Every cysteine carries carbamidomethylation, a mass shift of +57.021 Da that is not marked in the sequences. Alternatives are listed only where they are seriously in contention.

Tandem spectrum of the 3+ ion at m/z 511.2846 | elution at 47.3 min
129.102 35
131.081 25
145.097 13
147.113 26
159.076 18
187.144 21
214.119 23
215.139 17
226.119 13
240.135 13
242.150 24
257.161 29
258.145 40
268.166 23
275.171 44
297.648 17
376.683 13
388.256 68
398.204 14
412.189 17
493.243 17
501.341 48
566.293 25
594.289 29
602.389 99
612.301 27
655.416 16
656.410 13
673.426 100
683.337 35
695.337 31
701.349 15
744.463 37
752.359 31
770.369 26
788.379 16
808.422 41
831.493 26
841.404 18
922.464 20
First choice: EGDKVTASAATLLQK (confidence 99%)
Modifications: none; Chemical formula: C65H114N18O24; Calculated mass: 1530.8253 Da; Explained intensity: 68%; Taxon: Toxoplasma gondii; Neutral mass: 1530.832 Da
Annotation:
| m/z | ion |
|---|---|
| 129.102 | y1-H2O |
| 147.113 | y1 |
| 159.076 | a2 |
| 187.144 | internal TL-CO |
| 215.139 | internal TL |
| 242.150 | internal LQ |
| 257.161 | y2-H2O |
| 258.145 | y2-NH3 |
| 275.171 | y2 |
| 388.256 | y3 |
| 501.341 | y4 |
| 602.389 | y5 |
| 612.301 | b6-H2O |
| 655.416 | y6-H2O |
| 673.426 | y6 |
| 683.337 | b7-H2O |
| 701.349 | b7 |
| 744.463 | y7 |
| 770.369 | b8-H2O |
| 788.379 | b8 |
| 831.493 | y8 |
| 841.404 | b9-H2O |
Probably co-isolated: VNLEEVYR [z=2] - b2 214.119, y4 566.293, y5 695.337, y6 808.422, y7 922.464

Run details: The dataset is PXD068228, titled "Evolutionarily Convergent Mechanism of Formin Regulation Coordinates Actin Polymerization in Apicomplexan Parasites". Sample from Toxoplasma gondii ME49. Conditions of this sample: strain: ME49; extract: in-gel tryptic digest. Digest: trypsin. Run on Orbitrap Eclipse.